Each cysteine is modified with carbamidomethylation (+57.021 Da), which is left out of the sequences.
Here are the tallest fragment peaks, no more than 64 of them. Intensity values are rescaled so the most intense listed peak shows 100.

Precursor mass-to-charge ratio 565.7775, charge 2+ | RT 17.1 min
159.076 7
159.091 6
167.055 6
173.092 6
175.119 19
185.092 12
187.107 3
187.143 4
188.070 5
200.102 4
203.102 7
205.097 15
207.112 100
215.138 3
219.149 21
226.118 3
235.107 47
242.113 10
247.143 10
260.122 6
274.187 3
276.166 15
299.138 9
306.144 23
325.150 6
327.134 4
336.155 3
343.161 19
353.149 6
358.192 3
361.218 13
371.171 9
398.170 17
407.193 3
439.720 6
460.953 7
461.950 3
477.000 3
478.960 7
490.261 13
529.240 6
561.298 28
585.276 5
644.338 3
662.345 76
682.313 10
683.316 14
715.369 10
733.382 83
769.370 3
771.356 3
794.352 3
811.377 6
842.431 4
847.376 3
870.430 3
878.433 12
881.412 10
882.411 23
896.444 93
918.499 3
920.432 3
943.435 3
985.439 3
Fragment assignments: 175.119: y1+ +R, 274.187: y2+ +V, 361.218: y3+ +S, 490.261: y4+ +E, 561.298: y5+ +A, 662.345: y6+ +T, 733.382: y7+ +A, 896.444: y8+ +Y, 235.107: b2+ +AY, 398.170: b3+ +Y, 644.338: y6-H2O+, 715.369: y7-H2O+, 358.192: y7-H2O++, 878.433: y8-H2O+, 439.720: y8-H2O++, 207.112: a2+, 173.092: internal AT, 187.107: internal SV, 299.138: internal YY-CO, 327.134: internal YY, 336.155: internal YAT, 407.193: internal YATA
Suggested sequence: AYYATAESVR, confident, 99%
Modifications: none | Matched intensity: 63% | Precursor neutral mass: 1129.540 Da

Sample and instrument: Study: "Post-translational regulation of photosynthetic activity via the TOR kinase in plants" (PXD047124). Species: Nicotiana benthamiana. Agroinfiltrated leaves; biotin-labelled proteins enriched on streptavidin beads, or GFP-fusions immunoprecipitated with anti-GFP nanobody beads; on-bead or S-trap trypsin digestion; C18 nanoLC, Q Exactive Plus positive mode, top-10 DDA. Sample details: material: leaf; treatment: biotin labelling; time: 30 min; extract: streptavidin enrichment of biotinylated proteins. Proteins were proteolysed with trypsin. Fragmented using HCD.